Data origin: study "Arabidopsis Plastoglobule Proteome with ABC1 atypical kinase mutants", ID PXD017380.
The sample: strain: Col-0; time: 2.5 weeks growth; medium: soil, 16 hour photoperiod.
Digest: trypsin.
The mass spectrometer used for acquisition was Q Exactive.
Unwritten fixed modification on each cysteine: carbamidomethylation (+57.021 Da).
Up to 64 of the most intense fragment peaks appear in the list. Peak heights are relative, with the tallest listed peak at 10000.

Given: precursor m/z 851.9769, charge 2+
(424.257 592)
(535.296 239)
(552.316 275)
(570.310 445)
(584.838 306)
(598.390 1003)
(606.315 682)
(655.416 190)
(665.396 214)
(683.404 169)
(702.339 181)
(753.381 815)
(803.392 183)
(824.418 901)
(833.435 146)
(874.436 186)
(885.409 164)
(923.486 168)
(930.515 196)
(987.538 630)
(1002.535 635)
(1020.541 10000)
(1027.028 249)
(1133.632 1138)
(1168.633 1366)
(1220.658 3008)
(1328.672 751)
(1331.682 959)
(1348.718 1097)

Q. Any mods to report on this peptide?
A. None to report.

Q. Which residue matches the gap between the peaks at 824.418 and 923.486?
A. The match is valine (V): gap 99.068, residue mass 99.068.

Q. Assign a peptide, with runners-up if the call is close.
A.
1. ALGLQSLPVAFGTETAK (confident)

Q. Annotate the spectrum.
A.
- y(6), 606.315
- y(7), 753.381
- y(8), 824.418
- y(9), 923.486
- y(10), 1020.541
- y(11), 1133.632
- y(12), 1220.658
- y(13), 1348.718
- y(10)-H2O, 1002.535
- y(13)-NH3, 1331.682
- b(6)-H2O, 552.316
- b(7)-H2O, 665.396

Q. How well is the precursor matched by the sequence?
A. Since the calculated m/z is 851.9723, the error works out to +5.3 ppm.

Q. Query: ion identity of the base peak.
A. The identity of the m/z 1020.541 peak is y(10): the last 10 residues (PVAFGTETAK), charge 1+.

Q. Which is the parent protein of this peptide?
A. Chlorophyll synthase, chloroplastic (CHLG, Q38833), residues 294 to 310; number of other genes with the same peptide: 3.